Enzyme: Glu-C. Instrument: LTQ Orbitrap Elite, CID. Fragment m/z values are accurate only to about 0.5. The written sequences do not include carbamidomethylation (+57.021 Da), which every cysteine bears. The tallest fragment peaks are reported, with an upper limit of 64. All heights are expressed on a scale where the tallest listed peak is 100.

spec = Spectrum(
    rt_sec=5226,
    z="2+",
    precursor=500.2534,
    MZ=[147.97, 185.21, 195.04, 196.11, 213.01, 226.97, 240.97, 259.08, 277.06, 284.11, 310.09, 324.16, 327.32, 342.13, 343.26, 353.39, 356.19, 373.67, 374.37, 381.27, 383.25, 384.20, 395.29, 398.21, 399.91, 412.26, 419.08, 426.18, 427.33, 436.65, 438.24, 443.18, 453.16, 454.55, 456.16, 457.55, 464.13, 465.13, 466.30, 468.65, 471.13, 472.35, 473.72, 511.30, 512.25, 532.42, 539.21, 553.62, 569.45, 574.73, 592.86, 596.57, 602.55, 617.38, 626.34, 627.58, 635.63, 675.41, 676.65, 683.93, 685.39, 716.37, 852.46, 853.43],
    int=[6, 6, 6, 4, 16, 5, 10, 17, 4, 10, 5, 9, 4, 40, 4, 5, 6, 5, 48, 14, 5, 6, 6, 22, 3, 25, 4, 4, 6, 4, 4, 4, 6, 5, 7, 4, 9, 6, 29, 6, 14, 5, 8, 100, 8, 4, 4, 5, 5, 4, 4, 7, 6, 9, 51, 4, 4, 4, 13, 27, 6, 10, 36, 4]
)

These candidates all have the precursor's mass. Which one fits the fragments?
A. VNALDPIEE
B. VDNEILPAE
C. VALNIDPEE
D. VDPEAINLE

Answer: C, VALNIDPEE. Matched fragment ions of the b and y series: 5 for A, 3 for B, 10 for C and 3 for D.

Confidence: 0.99
Ions assigned: [(147.97, "y1"), (259.08, "y2-H2O"), (277.06, "y2"), (284.11, "b3"), (356.19, "y3-H2O"), (374.37, "y3"), (381.27, "b4-NH3"), (398.21, "b4"), (471.13, "y4-H2O"), (511.30, "b5"), (512.25, "b5 13C"), (626.34, "b6"), (716.37, "y6"), (852.46, "b8"), (853.43, "b8 13C")]